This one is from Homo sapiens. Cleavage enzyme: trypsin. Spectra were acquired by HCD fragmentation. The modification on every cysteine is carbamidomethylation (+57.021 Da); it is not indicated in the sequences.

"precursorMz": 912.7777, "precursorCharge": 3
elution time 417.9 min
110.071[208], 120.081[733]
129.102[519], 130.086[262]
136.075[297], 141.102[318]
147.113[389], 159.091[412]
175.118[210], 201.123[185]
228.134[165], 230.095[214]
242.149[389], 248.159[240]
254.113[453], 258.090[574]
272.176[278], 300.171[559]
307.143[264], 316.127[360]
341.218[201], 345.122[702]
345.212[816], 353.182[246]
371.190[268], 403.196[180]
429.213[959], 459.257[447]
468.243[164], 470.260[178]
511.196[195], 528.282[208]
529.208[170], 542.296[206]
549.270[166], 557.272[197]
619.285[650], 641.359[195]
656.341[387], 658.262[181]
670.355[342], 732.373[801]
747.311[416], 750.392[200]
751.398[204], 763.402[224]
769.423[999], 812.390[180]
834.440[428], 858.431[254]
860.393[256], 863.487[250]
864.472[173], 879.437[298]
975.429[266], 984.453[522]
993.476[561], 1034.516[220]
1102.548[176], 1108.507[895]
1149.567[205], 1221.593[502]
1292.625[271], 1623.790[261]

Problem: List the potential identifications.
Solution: IWELQVPCSPSFAIDNFLCNPTK, probability 99%

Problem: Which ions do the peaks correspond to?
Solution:
769.423	b6
429.213	b3
1108.507	y9
345.212	y3
732.373	y6
120.081	Imm-F
345.122	int. PCS
619.285	y5
258.090	int. PC
993.476	y8
300.171	b2
984.453	y17²⁺
129.102	y1-H2O
1221.593	y10
459.257	y4
159.091	Imm-W
242.149	int. LQ
147.113	y1
316.127	int. WE
670.355	b5
879.437	y7
272.176	a2
1292.625	y11
371.190	int. ELQ
130.086	y1-NH3
1623.790	y14
353.182	int. ELQ-H2O
248.159	y2
230.095	int. PC-CO
542.296	b4
341.218	int. LQV
557.272	int. WELQ
403.196	int. PSFA
812.390	y14²⁺
470.260	int. ELQV
529.208	int. PCSPS
228.134	int. QV

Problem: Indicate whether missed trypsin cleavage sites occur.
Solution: It has none.

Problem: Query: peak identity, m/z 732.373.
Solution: Assignment for m/z 732.373: y6, i.e. the last 6 residues (LCNPTK), charge 1+.

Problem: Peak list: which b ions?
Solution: b2, b3, b4, b5 and b6.

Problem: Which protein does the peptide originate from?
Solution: Dynein axonemal heavy chain 2 (DNAH2, Q9P225), residues 3341 to 3363.